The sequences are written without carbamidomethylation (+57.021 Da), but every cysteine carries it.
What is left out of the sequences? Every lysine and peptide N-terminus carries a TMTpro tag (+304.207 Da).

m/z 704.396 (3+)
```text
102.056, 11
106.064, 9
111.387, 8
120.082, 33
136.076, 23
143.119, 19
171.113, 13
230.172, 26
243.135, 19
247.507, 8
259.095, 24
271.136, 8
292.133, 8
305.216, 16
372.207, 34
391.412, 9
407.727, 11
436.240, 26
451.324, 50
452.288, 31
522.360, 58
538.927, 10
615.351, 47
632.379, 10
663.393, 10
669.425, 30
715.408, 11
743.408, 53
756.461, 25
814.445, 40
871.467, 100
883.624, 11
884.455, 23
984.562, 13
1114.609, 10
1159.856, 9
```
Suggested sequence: FYQAGLEELSFAK (prob. 99%)
Mods: only the fixed ones
Formula: C87[13C]14H153N17[15N]4O27
Calculated mass: 2110.1596 Da
Explained intensity: 74%
Bond coverage: 10 of 12
Taxon: Mus musculus
Observed mass: 2110.166 Da
Order not fixed by the main ion series: E7-L9
What each peak is: 871.47 = b(5); 522.36 = y(2); 743.41 = b(3); 451.32 = y(1); 615.35 = b(2); 814.45 = b(4); 120.08 = immonium F; 452.29 = b(1); 669.43 = y(3); 756.46 = y(4); 259.10 = int. EE; 136.08 = immonium Y; 243.14 = int. LE; 143.12 = int. GL-CO; 305.22 = intact tag; 984.56 = b(6); 171.11 = int. GL; 102.06 = immonium E; 715.41 = a(3); 292.13 = int. YQ

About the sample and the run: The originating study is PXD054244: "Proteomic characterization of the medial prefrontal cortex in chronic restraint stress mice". Sample origin: Mus musculus. The peptides result from digestion with trypsin. The spectra were recorded on Orbitrap Fusion Lumos.